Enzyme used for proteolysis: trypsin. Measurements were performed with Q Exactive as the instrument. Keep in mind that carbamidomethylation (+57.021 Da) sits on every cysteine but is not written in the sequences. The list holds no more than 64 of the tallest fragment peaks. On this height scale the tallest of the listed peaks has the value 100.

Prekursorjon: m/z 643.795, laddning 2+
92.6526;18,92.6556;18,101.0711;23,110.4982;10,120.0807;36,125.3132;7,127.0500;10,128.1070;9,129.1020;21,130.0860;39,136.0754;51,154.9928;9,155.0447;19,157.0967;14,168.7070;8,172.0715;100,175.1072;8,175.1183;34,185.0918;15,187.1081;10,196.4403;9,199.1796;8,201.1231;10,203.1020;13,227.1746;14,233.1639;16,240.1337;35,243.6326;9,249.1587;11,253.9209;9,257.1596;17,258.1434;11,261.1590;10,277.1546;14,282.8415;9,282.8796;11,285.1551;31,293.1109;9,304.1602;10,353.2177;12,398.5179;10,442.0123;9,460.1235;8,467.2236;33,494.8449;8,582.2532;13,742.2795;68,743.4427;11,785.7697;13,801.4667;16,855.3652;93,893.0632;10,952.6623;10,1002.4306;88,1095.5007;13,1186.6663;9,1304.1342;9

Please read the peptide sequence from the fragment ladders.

The uncharged mass of the precursor at m/z 643.795 (2+) is 1285.575 Da.

y ions read from the C-terminal end; the starting point is water plus a proton (19.018):
y1 175.1183: +156.1005 = R
y2 304.1602: +129.0419 = E
y3 467.2236: +163.0634 = Y
y4 582.2532: +115.0296 = D
y5 742.2795: +160.0263 = C(+57.02)
y6 855.3652: +113.0857 = L/I
y7 1002.4306: +147.0654 = F
From the last y ion up to MH+: 284.15 = possibly Q + R (order not shown)

b ladder from the N-terminus, baseline proton = 1.007:
b2 172.0715: +171.0642 = possibly G + N (order not shown)
b3 285.1551: +113.0836 = L/I

The steps fix (171.0642 Da)LFLCDYER, where a mass stands for residues that they leave open. L is written for L/I.

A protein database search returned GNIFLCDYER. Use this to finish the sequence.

171.0642: GN, 171.064 by calculation
The peptide's calculated mass is 1285.576 Da.

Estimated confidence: almost certain
Annotation: 120.0807: imm(F), 136.0754: imm(Y), 155.0447: b2-NH3, 172.0715: b2, 175.1183: y1, 233.1639: internal-IF-CO, 257.1596: a3, 261.1590: internal-IF, 285.1551: b3, 293.1109: internal-YE, 304.1602: y2, 467.2236: y3, 582.2532: y4, 742.2795: y5, 855.3652: y6, 1002.4306: y7